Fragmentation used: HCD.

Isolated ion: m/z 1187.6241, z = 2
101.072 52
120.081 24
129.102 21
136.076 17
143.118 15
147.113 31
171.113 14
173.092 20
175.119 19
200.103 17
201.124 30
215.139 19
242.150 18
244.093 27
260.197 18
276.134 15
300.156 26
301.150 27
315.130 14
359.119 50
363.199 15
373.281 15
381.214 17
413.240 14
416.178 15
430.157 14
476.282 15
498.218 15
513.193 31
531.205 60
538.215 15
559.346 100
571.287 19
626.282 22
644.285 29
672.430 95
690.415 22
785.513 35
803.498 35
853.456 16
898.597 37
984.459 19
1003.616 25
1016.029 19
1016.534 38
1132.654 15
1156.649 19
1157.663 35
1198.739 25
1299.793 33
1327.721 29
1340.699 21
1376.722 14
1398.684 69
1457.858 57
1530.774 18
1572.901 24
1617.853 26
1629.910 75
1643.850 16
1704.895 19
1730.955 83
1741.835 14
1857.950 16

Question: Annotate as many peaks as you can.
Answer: 101.072 [Q immonium] | 129.102 [y1-H2O] | 143.118 [int IG-CO] | 147.113 [y1] | 171.113 [int IG] | 173.092 [b2] | 200.103 [int AQ] | 215.139 [int IT] | 244.093 [int QD] | 260.197 [y2] | 300.156 [int IGE] | 301.150 [b3] | 315.130 [int AQD] | 359.119 [int QDD] | 373.281 [y3] | 413.240 [int IIGE] | 416.178 [b4] | 430.157 [int AQDD] | 513.193 [b5-H2O] | 531.205 [b5] | 559.346 [y5] | 626.282 [b6-H2O] | 644.285 [b6] | 672.430 [y6] | 785.513 [y7] | 898.597 [y8] | 1198.739 [y11] | 1299.793 [y12] | 1457.858 [y14] | 1629.910 [y16] | 1730.955 [y17]

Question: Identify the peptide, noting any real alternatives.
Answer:
- TAQDDITGDGTTSNVLIIGELLK (very high)

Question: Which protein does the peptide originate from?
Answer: T-complex protein 1 subunit zeta (CCT6A, P40227), residues 82 to 104.

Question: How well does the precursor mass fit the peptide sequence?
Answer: Referenced to the computed m/z of 1187.6210, the error is +2.6 ppm.